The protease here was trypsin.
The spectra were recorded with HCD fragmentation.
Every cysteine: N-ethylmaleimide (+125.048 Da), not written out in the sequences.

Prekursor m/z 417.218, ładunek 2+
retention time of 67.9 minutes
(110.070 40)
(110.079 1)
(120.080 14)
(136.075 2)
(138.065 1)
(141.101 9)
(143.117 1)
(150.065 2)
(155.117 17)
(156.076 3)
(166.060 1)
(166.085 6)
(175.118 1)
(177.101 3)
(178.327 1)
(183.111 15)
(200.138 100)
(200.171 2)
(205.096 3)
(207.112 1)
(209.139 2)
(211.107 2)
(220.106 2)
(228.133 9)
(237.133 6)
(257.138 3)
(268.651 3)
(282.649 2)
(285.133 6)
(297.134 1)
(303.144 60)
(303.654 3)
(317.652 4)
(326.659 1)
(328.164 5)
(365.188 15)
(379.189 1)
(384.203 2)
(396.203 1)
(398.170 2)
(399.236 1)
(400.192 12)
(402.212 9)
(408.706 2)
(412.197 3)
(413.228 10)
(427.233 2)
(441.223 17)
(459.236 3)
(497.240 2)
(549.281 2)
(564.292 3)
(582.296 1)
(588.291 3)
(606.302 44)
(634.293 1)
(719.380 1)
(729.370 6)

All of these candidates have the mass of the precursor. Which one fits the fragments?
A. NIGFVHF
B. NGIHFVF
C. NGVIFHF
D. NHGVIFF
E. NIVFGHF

Answer A: NIGFVHF. The matched b and y ions number 8 for A, 3 for B, 3 for C, 2 for D and 6 for E.

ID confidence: very high, 99%
Assigned peaks: 200.138 (a2) | 303.144 (y2) | 606.302 (y5) | 110.070 (immonium H) | 441.223 (int GFVH) | 120.080 (immonium F) | 402.212 (y3) | 228.133 (b2) | 237.133 (int VH) | 285.133 (y2-H2O) | 166.085 (y1) | 303.654 (y5^2+) | 205.096 (int GF) | 177.101 (int GF-CO) | 209.139 (int VH-CO) | 384.203 (y3-H2O) | 549.281 (y4) | 408.706 (precursor-NH3^2+) | 211.107 (b2-NH3) | 719.380 (y6)